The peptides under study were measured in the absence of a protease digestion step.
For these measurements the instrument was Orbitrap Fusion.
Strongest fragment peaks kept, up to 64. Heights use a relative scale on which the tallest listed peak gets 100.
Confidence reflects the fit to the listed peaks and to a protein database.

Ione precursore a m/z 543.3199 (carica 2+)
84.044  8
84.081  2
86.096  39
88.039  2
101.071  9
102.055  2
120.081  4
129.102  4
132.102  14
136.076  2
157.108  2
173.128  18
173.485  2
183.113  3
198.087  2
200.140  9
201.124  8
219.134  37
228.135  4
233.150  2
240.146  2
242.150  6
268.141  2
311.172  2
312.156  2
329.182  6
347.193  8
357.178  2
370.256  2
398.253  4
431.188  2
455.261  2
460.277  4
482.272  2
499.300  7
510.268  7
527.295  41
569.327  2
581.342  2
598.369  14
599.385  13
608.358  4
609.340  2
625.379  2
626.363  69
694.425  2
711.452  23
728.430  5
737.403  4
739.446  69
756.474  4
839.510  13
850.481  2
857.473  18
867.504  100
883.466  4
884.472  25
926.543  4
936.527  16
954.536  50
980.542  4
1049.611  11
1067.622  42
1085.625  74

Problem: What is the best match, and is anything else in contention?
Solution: RQLEVLQSI
Probability: 0.99
Other possibilities: none

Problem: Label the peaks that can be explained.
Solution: immonium E-18 84.04; immonium L/I 86.10; immonium Q 101.07; immonium E 102.06; y1 132.10; y2-18 201.12; y2 219.13; QL internal 242.15; b2-17 268.14; y3-18 329.18; y3 347.19; a3 370.26; b3 398.25; y4 460.28; a4 499.30; b4-17 510.27; b4 527.30; a5 598.37; b5-18 608.36; b5-17 609.34; b5 626.36; a6 711.45; b6 739.45; a7 839.51; b7-17 850.48; b7 867.50; a8 926.54; b8-18 936.53; b8 954.54; p 1085.63

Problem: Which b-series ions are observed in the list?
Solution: b3, b4, b5, b6, b7 and b8.

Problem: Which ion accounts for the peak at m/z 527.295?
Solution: m/z 527.295 corresponds to b4, i.e. the first 4 residues (RQLE), charge 1+.

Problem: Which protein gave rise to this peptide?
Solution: G2/mitotic-specific cyclin-B2 (CCNB2, O95067), residues 143 to 151.

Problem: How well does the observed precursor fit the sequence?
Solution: The theoretical value, m/z 543.3193, yields a relative error of +1.1 ppm.